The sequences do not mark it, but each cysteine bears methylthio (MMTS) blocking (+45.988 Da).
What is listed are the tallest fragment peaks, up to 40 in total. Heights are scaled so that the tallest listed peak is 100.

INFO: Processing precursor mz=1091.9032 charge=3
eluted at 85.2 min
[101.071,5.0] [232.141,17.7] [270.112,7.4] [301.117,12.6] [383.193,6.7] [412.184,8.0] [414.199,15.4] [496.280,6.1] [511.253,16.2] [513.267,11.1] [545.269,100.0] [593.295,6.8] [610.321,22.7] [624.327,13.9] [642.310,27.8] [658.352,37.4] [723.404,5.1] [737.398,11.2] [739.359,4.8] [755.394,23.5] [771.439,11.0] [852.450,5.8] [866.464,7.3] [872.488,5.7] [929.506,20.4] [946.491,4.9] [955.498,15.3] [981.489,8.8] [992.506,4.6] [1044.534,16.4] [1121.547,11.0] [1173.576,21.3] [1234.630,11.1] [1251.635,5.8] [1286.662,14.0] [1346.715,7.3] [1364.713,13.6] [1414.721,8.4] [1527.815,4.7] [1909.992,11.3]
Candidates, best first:
1. DGQLVEIPANEVVPGDILQLEDGTIIPTDGR 0.99
PTMs: none; Chemical formula: C142H233N37O51; Explained intensity: 83%; Bond coverage: 18 of 30; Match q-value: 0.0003; Protein match: Plasma membrane ATPase (PMA1, A6ZUY5); Protein's organism: Saccharomyces cerevisiae; Observed mass: 3272.688 Da
Interpreted peaks:
232.141,y2 +GR
545.269,y5 +PTD
658.352,y6 +I
771.439,y7 +I
872.488,y8 +T
929.506,y9 +G
1044.534,y10 +D
1173.576,y11 +E
1286.662,y12 +L
1414.721,y13 +Q
1527.815,y14 +L
1909.992,y18
955.498,y18^2
301.117,b3 +DGQ
414.199,b4 +L
513.267,b5 +V
642.310,b6 +E
755.394,b7 +I
852.450,b8 +P
1364.713,b13
946.491,y18-H2O^2
1251.635,y24-NH3^2
383.193,int. PGDI
412.184,int. PANE
496.280,int. PGDIL
511.253,int. PANEV
610.321,int. PANEVV
101.071,immonium Q

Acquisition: Sampled organism(s): Saccharomyces cerevisiae. Experimental condition: material: extracellular vesicles. Proteolysis: trypsin. The mass spectrometer was Q Exactive.